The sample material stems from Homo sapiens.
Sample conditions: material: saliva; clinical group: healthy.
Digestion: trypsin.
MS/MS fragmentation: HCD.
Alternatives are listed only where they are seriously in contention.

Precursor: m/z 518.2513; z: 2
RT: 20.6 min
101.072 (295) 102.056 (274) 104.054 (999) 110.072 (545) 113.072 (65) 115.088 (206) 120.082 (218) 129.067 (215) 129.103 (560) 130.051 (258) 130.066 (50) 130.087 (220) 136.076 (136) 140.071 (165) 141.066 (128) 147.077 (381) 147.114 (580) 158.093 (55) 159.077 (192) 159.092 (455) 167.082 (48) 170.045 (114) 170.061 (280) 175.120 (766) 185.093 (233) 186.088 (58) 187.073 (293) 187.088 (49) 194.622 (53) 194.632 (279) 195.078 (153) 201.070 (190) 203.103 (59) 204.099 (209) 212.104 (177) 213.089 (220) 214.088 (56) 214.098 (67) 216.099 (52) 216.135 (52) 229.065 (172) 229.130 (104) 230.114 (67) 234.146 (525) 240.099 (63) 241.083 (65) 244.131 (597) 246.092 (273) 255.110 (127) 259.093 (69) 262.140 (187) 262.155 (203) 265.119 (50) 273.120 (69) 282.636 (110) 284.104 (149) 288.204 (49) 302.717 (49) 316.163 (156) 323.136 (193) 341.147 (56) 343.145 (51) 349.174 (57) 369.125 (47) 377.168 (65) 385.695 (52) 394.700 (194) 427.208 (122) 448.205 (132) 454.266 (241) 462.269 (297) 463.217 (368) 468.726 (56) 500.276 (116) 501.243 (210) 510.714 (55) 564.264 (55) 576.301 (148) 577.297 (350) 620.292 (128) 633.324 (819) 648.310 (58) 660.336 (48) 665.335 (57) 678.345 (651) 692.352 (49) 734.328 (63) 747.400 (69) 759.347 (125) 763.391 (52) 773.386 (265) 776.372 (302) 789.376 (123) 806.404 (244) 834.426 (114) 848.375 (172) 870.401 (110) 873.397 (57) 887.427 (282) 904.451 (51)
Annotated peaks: 104.054 is imm M | 129.103 is y_1-H2O | 130.087 is y_1-NH3 | 147.114 is y_1 | 216.135 is y_2-H2O | 229.065 is b_2-NH3 | 234.146 is y_2 | 246.092 is b_2 | 349.174 is y_3 | 463.217 is y_4 | 576.301 is y_5 | 633.324 is y_6 | 773.386 is y_7-NH3 | 887.427 is y_8-NH3 | 904.451 is y_8
Top hit: MNR[Deamidated]GINDSK, 0.99
Modifications: citrullination on R3
Elemental formula: C40H70N14O16S
Calculated monoisotopic mass: 1034.4815 Da
Matched intensity: 28%
Observed mass: 1034.488 Da